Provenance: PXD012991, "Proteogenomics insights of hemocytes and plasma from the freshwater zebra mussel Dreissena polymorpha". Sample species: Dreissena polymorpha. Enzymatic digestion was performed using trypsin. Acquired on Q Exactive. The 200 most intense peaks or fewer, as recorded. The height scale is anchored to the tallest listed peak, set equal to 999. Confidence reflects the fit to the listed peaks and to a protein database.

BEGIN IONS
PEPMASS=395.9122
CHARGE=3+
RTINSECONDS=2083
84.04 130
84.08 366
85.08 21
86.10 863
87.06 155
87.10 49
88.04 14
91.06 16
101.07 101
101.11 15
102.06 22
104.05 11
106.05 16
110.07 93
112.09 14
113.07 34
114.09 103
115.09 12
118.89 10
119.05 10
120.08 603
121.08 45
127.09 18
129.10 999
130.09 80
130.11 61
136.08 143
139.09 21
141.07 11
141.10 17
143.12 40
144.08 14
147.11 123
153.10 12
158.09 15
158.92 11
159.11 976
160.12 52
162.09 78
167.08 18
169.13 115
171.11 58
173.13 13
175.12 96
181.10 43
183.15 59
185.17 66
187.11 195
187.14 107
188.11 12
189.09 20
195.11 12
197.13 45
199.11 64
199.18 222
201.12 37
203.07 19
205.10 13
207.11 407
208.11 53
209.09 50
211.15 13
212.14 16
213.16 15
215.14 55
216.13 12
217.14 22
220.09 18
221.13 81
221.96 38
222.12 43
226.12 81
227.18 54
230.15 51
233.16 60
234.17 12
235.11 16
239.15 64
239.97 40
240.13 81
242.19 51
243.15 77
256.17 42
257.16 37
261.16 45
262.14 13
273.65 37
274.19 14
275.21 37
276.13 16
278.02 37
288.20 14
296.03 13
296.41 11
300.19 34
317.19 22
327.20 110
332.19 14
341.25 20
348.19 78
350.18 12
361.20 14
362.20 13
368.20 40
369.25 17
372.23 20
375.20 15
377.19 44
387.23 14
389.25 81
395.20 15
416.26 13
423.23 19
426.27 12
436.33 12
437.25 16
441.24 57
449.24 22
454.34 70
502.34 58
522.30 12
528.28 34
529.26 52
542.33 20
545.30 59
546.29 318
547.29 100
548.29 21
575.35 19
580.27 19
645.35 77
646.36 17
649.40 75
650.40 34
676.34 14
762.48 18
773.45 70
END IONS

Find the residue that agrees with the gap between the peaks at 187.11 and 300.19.
The gap equals 113.08 and corresponds to leucine or isoleucine (L/I), which has a residue mass of 113.08.

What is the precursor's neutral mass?
1184.715 Da [(m/z − 1.00728) × 3].

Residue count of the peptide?
Residue count: 11.

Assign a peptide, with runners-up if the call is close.
SVIIKVPTKNS
How sure: almost certain, 99%

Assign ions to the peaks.
  84.08 imm(K-NH3)
  85.08 imm(K-NH3) M+1
  86.10 imm(L/I)
  87.06 imm(N)
  87.10 imm(L/I) M+1
  88.04 y1-H2O
  101.11 imm(K)
  106.05 y1
  159.11 a2
  160.12 a2 M+1
  187.11 b2
  188.11 b2 M+1
  203.07 y2-NH3
  220.09 y2
  273.65 y5^2
  300.19 b3
  327.20 internal PTK
  341.25 internal IKV
  348.19 y3
  369.25 b7^2
  387.23 y7^2
  426.27 internal KVPT
  441.24 internal PTKN
  449.24 y4
  454.34 internal VIIK
  528.28 y5-H2O
  529.26 y5-NH3
  546.29 y5
  547.29 y5 M+1
  548.29 y5 M+2
  645.35 y6
  646.36 y6 M+1
  773.45 y7